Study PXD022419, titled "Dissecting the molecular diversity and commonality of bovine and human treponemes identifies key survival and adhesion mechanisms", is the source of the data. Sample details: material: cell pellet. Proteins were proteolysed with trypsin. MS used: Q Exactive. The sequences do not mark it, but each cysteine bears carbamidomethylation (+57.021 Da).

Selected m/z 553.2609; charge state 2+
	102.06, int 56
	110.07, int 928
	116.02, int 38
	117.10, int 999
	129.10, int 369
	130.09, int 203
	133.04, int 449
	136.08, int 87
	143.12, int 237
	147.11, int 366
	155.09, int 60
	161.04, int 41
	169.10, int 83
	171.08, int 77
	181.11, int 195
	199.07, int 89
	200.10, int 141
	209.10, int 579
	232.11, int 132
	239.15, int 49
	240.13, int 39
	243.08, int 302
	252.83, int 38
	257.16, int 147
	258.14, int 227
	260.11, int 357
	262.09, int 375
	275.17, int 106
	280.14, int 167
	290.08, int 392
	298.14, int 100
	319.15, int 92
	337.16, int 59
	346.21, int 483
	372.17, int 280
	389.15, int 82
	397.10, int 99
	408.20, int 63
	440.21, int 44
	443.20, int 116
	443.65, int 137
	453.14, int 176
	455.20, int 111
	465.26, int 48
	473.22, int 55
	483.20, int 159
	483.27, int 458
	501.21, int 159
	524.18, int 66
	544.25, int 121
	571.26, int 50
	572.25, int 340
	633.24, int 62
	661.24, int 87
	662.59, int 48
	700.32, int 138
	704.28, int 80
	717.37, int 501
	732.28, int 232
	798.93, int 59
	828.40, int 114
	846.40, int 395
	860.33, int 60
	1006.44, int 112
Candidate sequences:
  VCEYAHAQK: 0.99
Mods: only the fixed ones
Chemical formula: C47H72N14O15S
Precursor mass error: +4.5 ppm
Share of listed intensity explained: 55%
Stretches of unproven order: Y4-A5
Marked peaks:
* 102.06 = E immonium
* 110.07 = H immonium
* 129.10 = y1-H2O
* 130.09 = y1-NH3
* 133.04 = C(cam) immonium
* 136.08 = Y immonium
* 147.11 = y1
* 232.11 = a2
* 257.16 = y2-H2O
* 258.14 = y2-NH3
* 260.11 = b2
* 275.17 = y2
* 280.14 = int. AHA
* 337.16 = int. HAQ
* 346.21 = y3
* 372.17 = int. YAH
* 389.15 = b3
* 408.20 = int. AHAQ
* 443.20 = int. YAHA
* 453.14 = int. CEY
* 465.26 = y4-H2O
* 483.27 = y4
* 501.21 = int. EYAH
* 524.18 = int. CEYA
* 544.25 = precursor-H2O++
* 717.37 = y6
* 828.40 = y7-H2O
* 846.40 = y7
* 1006.44 = y8